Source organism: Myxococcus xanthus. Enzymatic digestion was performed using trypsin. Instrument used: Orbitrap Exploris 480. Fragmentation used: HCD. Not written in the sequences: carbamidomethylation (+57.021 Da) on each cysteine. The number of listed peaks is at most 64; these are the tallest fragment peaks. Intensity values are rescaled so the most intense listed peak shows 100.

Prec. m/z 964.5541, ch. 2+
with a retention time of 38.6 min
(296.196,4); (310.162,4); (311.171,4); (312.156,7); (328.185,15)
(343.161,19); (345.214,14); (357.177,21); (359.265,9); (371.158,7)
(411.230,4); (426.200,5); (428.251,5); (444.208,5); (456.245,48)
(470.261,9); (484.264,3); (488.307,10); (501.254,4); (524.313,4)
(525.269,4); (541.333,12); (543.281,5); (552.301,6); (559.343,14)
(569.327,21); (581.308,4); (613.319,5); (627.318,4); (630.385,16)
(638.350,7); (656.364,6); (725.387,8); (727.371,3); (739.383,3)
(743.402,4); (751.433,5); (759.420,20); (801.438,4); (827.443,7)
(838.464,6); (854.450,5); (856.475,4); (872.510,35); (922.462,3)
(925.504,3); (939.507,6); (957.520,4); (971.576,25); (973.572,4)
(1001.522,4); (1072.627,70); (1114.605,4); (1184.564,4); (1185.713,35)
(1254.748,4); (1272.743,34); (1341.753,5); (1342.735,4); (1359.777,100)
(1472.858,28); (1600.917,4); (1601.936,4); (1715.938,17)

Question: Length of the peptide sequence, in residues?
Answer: Length: 18 residues.

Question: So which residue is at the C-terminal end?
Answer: Residue: lysine (K).

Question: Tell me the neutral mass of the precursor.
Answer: 1927.094 Da; that is (m/z − 1.00728) times 2.

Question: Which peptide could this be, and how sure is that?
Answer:
- IVDQLSSLTVLEAAELVK | confident, 99%

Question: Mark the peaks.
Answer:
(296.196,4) unassigned; (310.162,4) unassigned; (311.171,4) unassigned; (312.156,7) unassigned; (328.185,15) b3
(343.161,19) VDQ internal; (345.214,14) unassigned; (357.177,21) DQL internal; (359.265,9) y3; (371.158,7) unassigned
(411.230,4) unassigned; (426.200,5) unassigned; (428.251,5) a4; (444.208,5) DQLS internal; (456.245,48) b4
(470.261,9) unassigned; (484.264,3) unassigned; (488.307,10) y4; (501.254,4) unassigned; (524.313,4) unassigned
(525.269,4) unassigned; (541.333,12) y5-H2O; (543.281,5) unassigned; (552.301,6) b5-NH3; (559.343,14) y5
(569.327,21) b5; (581.308,4) unassigned; (613.319,5) unassigned; (627.318,4) unassigned; (630.385,16) y6
(638.350,7) b6-H2O; (656.364,6) b6; (725.387,8) b7-H2O; (727.371,3) unassigned; (739.383,3) unassigned
(743.402,4) b7; (751.433,5) unassigned; (759.420,20) y7; (801.438,4) unassigned; (827.443,7) unassigned
(838.464,6) b8-H2O; (854.450,5) unassigned; (856.475,4) b8; (872.510,35) y8; (922.462,3) unassigned
(925.504,3) unassigned; (939.507,6) b9-H2O; (957.520,4) b9; (971.576,25) y9; (973.572,4) unassigned
(1001.522,4) unassigned; (1072.627,70) y10; (1114.605,4) unassigned; (1184.564,4) unassigned; (1185.713,35) y11
(1254.748,4) y12-H2O; (1272.743,34) y12; (1341.753,5) y13-H2O; (1342.735,4) y13-NH3; (1359.777,100) y13
(1472.858,28) y14; (1600.917,4) y15; (1601.936,4) unassigned; (1715.938,17) y16

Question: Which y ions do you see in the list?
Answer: y3, y4, y5, y6, y7, y8, y9, y10, y11, y12, y13, y14, y15 and y16.

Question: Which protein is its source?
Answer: Large ribosomal subunit protein bL12 (rplL, Q1D7U4), residues 7 to 24.